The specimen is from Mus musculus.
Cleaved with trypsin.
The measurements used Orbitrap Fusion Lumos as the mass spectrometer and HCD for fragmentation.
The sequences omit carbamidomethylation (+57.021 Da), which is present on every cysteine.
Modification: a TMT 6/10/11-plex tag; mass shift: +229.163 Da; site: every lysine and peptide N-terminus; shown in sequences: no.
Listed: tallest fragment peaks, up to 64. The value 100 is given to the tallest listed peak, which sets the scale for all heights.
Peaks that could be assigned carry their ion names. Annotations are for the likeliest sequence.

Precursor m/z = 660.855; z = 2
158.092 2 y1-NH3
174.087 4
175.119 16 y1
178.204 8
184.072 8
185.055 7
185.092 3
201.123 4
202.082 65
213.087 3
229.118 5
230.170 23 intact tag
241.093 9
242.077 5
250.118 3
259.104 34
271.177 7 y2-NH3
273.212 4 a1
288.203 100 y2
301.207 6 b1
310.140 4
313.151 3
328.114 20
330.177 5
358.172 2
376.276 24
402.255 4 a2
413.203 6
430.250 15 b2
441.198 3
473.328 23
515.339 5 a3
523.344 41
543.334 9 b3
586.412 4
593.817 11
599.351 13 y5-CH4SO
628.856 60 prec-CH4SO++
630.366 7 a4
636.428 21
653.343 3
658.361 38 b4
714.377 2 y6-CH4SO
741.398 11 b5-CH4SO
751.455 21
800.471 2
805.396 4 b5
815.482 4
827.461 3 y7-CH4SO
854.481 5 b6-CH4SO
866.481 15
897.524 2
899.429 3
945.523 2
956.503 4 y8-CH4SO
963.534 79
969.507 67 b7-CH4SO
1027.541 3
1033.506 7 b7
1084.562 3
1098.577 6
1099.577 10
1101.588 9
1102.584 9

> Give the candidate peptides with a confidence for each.
AEIDM(ox)LDIR
Estimated probability: 0.99

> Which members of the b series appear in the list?
b1, b2, b3, b4, b5 and b7.

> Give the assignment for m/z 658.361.
m/z 658.361 represents b4, namely the first 4 residues (AEID), charge 1+.

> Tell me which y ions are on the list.
y1 and y2.

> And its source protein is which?
Annexin A4 (Anxa4, P97429), residues 276 to 284.